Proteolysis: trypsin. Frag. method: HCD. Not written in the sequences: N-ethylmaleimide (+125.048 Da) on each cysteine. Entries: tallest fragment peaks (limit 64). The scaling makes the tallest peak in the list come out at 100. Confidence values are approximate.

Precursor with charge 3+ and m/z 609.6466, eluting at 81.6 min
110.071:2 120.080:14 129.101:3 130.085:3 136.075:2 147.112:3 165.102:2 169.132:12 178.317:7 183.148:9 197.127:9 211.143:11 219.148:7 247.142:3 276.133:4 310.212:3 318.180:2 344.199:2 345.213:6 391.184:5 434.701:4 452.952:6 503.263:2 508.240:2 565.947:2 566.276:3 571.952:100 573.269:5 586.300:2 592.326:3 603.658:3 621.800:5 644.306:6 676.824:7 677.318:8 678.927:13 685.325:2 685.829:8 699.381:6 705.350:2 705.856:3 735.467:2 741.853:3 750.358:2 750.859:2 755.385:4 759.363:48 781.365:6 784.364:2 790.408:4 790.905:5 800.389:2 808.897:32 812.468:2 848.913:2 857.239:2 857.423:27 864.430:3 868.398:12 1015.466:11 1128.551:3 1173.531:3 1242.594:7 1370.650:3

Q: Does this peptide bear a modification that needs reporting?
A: No reportable modification.

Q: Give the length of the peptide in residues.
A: A total of 15 residues.

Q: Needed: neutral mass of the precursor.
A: 1825.918 Da, the result of (m/z minus 1.00728) times 3.

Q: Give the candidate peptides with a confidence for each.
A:
* LPVFQNLFSHACPTK: 99%

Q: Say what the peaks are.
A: 110.071 imm(H); 120.080 imm(F); 129.101 y1-H2O; 130.085 y1-NH3; 147.112 y1; 169.132 internal PV-CO; 183.148 a2; 197.127 internal PV; 211.143 b2; 219.148 internal VF-CO; 247.142 internal VF; 276.133 internal FQ; 310.212 b3; 344.199 internal PVF; 345.213 y3; 391.184 y6 2+; 434.701 y7 2+; 503.263 internal FQNL; 508.240 y8 2+; 571.952 y14 3+; 573.269 y4; 586.300 internal PVFQN; 621.800 y10 2+; 644.306 y5; 676.824 y11-H2O 2+; 677.318 y11-NH3 2+; 685.829 y11 2+; 699.381 b6; 750.358 y12-H2O 2+; 750.859 y12-H2O 2+ 13C; 759.363 y12 2+; 781.365 y6; 800.389 y13-NH3 2+; 808.897 y13 2+; 812.468 b7; 848.913 y14-NH3 2+; 857.423 y14 2+; 868.398 y7; 1015.466 y8; 1128.551 y9; 1242.594 y10; 1370.650 y11